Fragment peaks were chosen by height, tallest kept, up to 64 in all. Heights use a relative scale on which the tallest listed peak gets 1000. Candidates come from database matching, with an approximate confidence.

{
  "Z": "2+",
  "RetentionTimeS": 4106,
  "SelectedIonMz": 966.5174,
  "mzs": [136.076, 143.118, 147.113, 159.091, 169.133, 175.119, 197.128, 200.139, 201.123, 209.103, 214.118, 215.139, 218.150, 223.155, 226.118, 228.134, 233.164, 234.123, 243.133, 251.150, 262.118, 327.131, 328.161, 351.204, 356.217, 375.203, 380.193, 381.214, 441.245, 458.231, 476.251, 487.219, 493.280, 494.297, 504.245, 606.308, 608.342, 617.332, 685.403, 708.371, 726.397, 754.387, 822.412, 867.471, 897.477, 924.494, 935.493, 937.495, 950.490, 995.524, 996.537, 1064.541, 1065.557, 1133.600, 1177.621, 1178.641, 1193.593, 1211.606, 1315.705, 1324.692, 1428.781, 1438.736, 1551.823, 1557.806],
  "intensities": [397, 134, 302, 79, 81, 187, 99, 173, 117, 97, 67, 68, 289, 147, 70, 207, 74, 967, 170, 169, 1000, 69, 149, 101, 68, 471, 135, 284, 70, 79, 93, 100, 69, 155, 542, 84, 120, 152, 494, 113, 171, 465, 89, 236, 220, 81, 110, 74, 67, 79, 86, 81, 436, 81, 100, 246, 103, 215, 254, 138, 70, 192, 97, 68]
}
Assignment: [Carbamidomethyl]-GFIELHIGASEINLYAK (medium)
Marked peaks: 136.08: imm. Y, 147.11: y1, 200.14: y2-H2O, 201.12: y2-NH3, 215.14: internal IE-CO, 218.15: y2, 223.16: internal LH-CO, 228.13: internal IN, 234.12: a2, 243.13: internal IE, 251.15: internal LH, 262.12: b2, 356.22: internal IEL, 375.20: b3, 380.19: internal ELH, 381.21: y3, 476.25: a4, 493.28: internal IELH, 494.30: y4, 504.25: b4, 606.31: b11²⁺, 608.34: y5, 617.33: b5, 726.40: a6, 754.39: b6, 867.47: b7, 924.49: b8, 937.50: y8, 995.52: b9, 1064.54: b10-H2O, 1065.56: y10, 1178.64: y11, 1193.59: b11-H2O, 1211.61: b11, 1315.71: y12, 1324.69: b12, 1428.78: y13, 1438.74: b13, 1551.82: b14

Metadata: The sample was obtained from Escherichia coli. The digestion used trypsin. Acquisition details: instrument Q Exactive, fragmentation HCD.